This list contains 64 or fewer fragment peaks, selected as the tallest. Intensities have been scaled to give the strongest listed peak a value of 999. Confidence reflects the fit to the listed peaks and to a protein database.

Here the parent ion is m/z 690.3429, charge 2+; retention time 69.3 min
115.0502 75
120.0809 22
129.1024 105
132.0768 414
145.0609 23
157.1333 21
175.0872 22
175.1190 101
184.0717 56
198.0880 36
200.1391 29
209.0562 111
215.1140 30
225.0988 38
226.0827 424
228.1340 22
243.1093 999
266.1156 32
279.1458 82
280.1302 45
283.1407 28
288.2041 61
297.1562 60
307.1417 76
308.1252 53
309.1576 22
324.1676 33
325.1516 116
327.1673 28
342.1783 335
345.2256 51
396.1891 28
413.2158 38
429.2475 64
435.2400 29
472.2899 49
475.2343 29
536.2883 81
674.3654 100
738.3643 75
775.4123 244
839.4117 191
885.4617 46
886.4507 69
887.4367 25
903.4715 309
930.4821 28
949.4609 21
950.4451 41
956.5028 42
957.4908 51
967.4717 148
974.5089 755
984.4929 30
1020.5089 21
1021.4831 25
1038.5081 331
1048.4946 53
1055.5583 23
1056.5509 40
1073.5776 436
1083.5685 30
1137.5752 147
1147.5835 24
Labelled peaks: 175.12 is y1 | 288.20 is y2 | 435.24 is y3 | 536.29 is y4 | 738.36 is y5 | 839.41 is y6 | 967.47 is y7 | 1038.51 is y8 | 1137.58 is y9 | 243.11 is b2 | 342.18 is b3 | 413.22 is b4 | 472.29 is y4-64 | 674.37 is y5-64 | 775.41 is y6-64 | 903.47 is y7-64 | 949.46 is y7-18 | 950.45 is y7-17 | 475.23 is y7-18^2 | 974.51 is y8-64 | 1021.48 is y8-17 | 1073.58 is y9-64 | 225.10 is b2-18 | 226.08 is b2-17 | 324.17 is b3-18 | 325.15 is b3-17 | 396.19 is b4-17 | 215.11 is a2 | 200.14 is int. QV-28 | 228.13 is int. QV
Call: NQVAQTW[Oxidation]TM[Oxidation]LR
Match confidence: strong, 90%
Close rivals: none found
Modified residues: oxidation on W7 and oxidation on M9; Elemental formula: C58H94N18O19S; Error: +3.6 ppm; Intensity explained: 73%; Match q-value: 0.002; Protein match: GATOR2 complex protein WDR24 (WDR24, Q96S15); Protein positions: 443-453; Taxon: Homo sapiens; Order taken from the database: N1-Q2

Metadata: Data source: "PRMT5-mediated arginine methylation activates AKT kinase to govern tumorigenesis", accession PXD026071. The biological material was derived from Homo sapiens. Conditions of this sample: strain: HEK293T; material: cells; genotype: HA-AKT1 overexpression; time: 48 h post transfection; extract: HA immunoprecipitation, AKT1 gel band. For digestion, trypsin was used. Instrument: Orbitrap Fusion Lumos; fragmentation: HCD.